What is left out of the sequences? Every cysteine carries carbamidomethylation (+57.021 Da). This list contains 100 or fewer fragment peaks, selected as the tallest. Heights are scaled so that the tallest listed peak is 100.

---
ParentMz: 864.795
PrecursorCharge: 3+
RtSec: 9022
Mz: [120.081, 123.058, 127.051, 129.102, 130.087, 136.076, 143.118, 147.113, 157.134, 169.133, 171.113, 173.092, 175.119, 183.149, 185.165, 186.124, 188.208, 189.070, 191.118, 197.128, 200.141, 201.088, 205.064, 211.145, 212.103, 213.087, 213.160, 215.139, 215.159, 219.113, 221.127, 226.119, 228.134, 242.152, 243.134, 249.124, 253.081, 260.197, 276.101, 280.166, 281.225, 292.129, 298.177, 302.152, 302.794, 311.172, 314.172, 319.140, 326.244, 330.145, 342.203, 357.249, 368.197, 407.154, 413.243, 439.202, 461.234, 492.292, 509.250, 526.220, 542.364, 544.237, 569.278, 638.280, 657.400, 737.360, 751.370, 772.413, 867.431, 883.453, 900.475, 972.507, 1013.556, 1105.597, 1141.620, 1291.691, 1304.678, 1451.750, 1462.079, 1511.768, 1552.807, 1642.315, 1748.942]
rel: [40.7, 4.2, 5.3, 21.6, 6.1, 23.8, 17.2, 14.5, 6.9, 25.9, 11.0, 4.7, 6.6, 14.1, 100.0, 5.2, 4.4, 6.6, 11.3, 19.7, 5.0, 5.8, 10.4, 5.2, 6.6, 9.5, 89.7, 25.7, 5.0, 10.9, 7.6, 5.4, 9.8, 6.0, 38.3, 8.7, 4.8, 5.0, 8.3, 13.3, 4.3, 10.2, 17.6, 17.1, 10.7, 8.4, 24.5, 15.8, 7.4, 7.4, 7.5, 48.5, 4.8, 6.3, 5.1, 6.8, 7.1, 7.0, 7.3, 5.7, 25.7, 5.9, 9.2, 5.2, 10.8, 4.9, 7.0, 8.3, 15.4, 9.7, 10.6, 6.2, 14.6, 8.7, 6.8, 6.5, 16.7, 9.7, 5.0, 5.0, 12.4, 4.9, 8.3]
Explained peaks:
y_1 +K 147.113
y_2 +I 260.197
y_3 +P 357.249
y_5 +GK 542.364
y_6 +D 657.400
y_7 +D 772.413
y_8 +Q 900.475
y_9 +L 1013.556
y_11 +YQ 1304.678
y_13 +TF 1552.807
y_15 +PV 1748.942
b_2 +IV 213.160
b_3 +I 326.244
b_11 1141.620
b_13 +FY 1451.750
y_1-H2O 129.102
y_1-NH3 130.087
y_8-NH3 883.453
a_2 185.165
int PV-CO 169.133
int EA-CO 173.092
int PI-CO 183.149
int GK 186.124
int AF-CO 191.118
int PV 197.128
int EA 201.088
int PI 211.145
int NP 212.103
int IE-CO 215.139
int AF 219.113
int TF-CO 221.127
int QL 242.152
int IE 243.134
int TF 249.124
int PVT-H2O 280.166
int YQ 292.129
int PVT 298.177
int NPV 311.172
int IEA 314.172
int FGN 319.140
int VIE 342.203
immonium F 120.081
immonium Y 136.076
Proposed sequence: IVIEAFGNPVTFYQLQDDGKPIK
How sure: 99%
Formula: C121H186N28O35 | Bond coverage: 15 of 22 | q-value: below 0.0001 | Protein: Lipopolysaccharide export system protein LptA (lptA, B4EXK0) | Location: 80-102 | Observed mass: 2591.363 Da | Order taken from the database: I1-V2, E4-N8, P9-V10, G19-K20

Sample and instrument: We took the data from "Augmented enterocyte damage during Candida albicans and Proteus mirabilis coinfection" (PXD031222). Species in the dataset: Candida albicans and Proteus mirabilis HI4320. Conditions of this sample: strain: HI4320; medium: KBM cell culture medium; treatment: none (unconditioned medium); time: 5 h. The protein sample was treated with trypsin for digestion. Source instrument: Q Exactive HF.